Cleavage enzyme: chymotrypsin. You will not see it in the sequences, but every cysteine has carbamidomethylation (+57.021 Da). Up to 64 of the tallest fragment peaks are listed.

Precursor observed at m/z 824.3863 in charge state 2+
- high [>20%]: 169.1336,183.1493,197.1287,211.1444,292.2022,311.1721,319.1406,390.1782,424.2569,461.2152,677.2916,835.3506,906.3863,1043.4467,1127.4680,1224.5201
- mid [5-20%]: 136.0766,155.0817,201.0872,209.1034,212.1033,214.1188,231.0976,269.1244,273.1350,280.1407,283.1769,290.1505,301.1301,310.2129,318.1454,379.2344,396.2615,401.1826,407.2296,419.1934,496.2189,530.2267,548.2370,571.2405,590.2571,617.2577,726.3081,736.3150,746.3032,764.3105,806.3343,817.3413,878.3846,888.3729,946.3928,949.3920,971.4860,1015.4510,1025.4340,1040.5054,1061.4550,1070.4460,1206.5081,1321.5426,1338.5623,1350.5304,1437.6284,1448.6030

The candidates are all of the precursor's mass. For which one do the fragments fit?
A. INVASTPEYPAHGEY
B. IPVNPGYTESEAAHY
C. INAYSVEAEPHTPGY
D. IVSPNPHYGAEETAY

IPVNPGYTESEAAHY (B). Ion matches (b and y): 0 for A, 15 for B, 0 for C and 0 for D.

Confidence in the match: confident, 99%
What each peak is:
* 136.08 = immonium Y
* 155.08 = internal-PG
* 169.13 = internal-PV-CO
* 183.15 = a2
* 197.13 = internal-PV
* 201.09 = internal-EA
* 209.10 = internal-AH
* 211.14 = b2
* 212.10 = internal-NP
* 214.12 = internal-VN
* 231.10 = internal-TE
* 269.12 = internal-NPG
* 280.14 = internal-AAH
* 292.20 = b3-H2O
* 301.13 = y2-H2O
* 310.21 = b3
* 311.17 = internal-PVN
* 318.15 = internal-PGY
* 319.14 = y2
* 390.18 = y3
* 396.26 = a4
* 407.23 = b4-NH3
* 419.19 = internal-PGYT
* 424.26 = b4
* 461.22 = y4
* 548.24 = internal-PGYTE
* 590.26 = y5
* 677.29 = y6
* 806.33 = y7
* 971.49 = b9
* 1040.51 = b10-H2O
* 1070.45 = y9
* 1127.47 = y10
* 1206.51 = y11-H2O
* 1224.52 = y11
* 1321.54 = y12-NH3
* 1338.56 = y12
* 1437.63 = y13